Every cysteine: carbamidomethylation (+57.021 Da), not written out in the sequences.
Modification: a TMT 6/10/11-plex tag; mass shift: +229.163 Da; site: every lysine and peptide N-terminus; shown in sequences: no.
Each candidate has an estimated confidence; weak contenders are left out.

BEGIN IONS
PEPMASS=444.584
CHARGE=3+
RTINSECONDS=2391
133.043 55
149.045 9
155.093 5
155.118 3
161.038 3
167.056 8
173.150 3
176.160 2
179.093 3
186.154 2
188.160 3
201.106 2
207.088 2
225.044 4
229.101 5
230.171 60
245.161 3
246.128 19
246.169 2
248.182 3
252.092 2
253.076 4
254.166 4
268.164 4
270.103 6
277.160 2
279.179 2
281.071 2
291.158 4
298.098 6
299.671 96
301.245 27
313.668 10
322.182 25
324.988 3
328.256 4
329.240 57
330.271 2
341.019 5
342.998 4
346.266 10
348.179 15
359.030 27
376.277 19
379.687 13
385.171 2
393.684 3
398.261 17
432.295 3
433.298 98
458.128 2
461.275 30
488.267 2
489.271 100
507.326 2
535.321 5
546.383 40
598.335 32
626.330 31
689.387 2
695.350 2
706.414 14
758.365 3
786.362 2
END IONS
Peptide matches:
1) VCHCLGK (99%)
Modified residues: only the fixed ones
Neutral mass: 1330.730 Da
Stretches of unproven order: none
Ion assignments:
133.043: imm(C(cam))
230.171: tag ion
270.103: int CH-CO
298.098: int CH
301.245: a_1+
313.668: b_3++
329.240: b_1+
376.277: y_1+
393.684: b_4++
433.298: y_2+
458.128: int CHC
461.275: a_2+
489.271: b_2+
546.383: y_3+
598.335: a_3+
626.330: b_3+
689.387: y_4-NH3+
706.414: y_4+
758.365: a_4+
786.362: b_4+

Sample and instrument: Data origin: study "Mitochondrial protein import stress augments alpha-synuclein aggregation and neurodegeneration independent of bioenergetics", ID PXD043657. Source organism: Mus musculus. Sample details: material: spinal cord, Triton X-100 insoluble fraction; extract: 0.5% Triton X-100 insoluble fraction. The digest was prepared with trypsin. Data acquired on Orbitrap Fusion Lumos.